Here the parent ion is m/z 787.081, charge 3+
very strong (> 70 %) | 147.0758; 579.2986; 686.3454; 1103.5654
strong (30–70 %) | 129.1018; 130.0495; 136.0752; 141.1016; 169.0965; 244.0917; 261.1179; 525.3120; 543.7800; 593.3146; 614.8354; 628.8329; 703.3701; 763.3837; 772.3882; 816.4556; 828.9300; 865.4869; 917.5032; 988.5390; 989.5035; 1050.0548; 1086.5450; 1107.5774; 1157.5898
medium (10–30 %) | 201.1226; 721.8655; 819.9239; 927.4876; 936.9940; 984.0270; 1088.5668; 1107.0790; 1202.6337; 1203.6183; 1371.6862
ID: APSLRPKDYEVDATLKSLNNQ
Assignment confidence: 99%
Mods: none; Chemical formula: C102H167N29O35; Monoisotopic mass: 2358.2179 Da; Backbone bonds with an ion: 11 of 20; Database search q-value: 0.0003; Species: Homo sapiens; Measured neutral mass: 2358.221 Da
Labelled peaks: 130.0495 y1-NH3, 136.0752 Imm-Y, 141.1016 a2, 147.0758 y1, 169.0965 b2, 201.1226 int. SL, 244.0917 y2-NH3, 261.1179 y2, 525.3120 b5, 579.2986 b10(2+), 628.8329 b11(2+), 686.3454 b12(2+), 703.3701 y6, 721.8655 b13(2+), 763.3837 b14-H2O(2+), 772.3882 b14(2+), 816.4556 y7, 819.9239 b15-H2O(2+), 828.9300 b15(2+), 865.4869 b8, 917.5032 y8, 927.4876 b17-H2O(2+), 984.0270 b18-H2O(2+), 988.5390 y9, 1050.0548 b19(2+), 1086.5450 y10-NH3, 1103.5654 y10, 1107.0790 b20(2+), 1107.5774 b20(2+) 13C, 1157.5898 b10, 1202.6337 y11, 1371.6862 b12

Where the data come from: Sample from Homo sapiens. Recorded for this sample: material: tumor tissue; clinical group: clear cell renal cell carcinoma; extract: HLA class II peptides (Tü39 and L243 immunoprecipitation). These peptides were analyzed without prior protease digestion. Acquired on LTQ Orbitrap with HCD.